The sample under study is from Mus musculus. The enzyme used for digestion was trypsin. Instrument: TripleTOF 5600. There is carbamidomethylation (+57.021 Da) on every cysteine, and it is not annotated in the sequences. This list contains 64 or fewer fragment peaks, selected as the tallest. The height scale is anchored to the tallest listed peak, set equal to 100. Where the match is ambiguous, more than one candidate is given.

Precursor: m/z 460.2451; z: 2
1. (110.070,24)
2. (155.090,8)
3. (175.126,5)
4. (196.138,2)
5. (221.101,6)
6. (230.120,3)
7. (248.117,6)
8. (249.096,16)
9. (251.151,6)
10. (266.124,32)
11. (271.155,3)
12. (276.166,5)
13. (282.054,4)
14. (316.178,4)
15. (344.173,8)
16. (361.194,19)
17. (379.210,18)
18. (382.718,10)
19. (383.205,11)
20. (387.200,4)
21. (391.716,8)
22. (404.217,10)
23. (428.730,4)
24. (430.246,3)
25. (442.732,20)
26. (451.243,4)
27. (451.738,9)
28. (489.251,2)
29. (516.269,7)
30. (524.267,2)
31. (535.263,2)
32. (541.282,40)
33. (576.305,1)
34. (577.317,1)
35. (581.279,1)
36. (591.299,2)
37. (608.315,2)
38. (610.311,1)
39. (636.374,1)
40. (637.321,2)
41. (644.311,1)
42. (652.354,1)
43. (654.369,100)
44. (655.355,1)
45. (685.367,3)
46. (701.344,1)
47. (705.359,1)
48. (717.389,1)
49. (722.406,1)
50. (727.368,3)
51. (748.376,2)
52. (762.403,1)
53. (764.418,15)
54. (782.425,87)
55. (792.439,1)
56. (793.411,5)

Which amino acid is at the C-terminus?
Arginine, symbol R.

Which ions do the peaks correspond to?
276.166: y2, 541.282: y4, 654.369: y5, 782.425: y6, 391.716: y6^2, 266.124: b2, 379.210: b3, 516.269: b4, 387.200: y3-17, 764.418: y6-18, 383.205: y6-17^2, 248.117: b2-18, 249.096: b2-17, 361.194: b3-18, 727.368: b6-18, 451.243: p-18^2, 451.738: p-17^2, 251.151: int(IH), 110.070: immonium H

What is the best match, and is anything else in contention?
1) HQIHQTR - secure, 99%